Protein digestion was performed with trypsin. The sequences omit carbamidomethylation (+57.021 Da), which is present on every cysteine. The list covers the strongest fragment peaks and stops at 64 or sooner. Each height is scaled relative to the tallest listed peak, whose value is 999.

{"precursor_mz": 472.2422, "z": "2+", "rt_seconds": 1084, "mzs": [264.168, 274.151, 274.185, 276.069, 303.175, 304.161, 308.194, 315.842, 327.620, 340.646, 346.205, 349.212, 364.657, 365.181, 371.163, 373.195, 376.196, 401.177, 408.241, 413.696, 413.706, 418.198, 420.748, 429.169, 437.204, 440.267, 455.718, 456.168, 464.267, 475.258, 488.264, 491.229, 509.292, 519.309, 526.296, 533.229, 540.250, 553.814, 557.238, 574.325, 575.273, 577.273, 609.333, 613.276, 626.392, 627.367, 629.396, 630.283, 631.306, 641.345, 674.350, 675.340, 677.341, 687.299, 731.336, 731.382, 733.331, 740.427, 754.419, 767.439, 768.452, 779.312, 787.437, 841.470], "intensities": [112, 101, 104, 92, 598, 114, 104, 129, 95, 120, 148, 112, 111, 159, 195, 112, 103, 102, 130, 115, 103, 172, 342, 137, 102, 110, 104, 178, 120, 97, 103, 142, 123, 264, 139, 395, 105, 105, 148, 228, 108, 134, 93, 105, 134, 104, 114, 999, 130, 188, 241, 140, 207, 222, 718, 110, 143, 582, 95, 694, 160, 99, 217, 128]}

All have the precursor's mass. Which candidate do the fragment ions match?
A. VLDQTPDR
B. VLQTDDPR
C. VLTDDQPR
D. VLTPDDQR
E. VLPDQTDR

Select D (VLTPDDQR). Matched ions (b and y): 1 for A, 1 for B, 2 for C, 6 for D and 1 for E.

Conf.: secure
Fragment assignments:
y2: 303.175
y3-17: 401.177
y7-18^2: 413.706
y3: 418.198
internal PDDQ: 456.168
b5: 526.296
y4: 533.229
y5: 630.283
y6: 731.336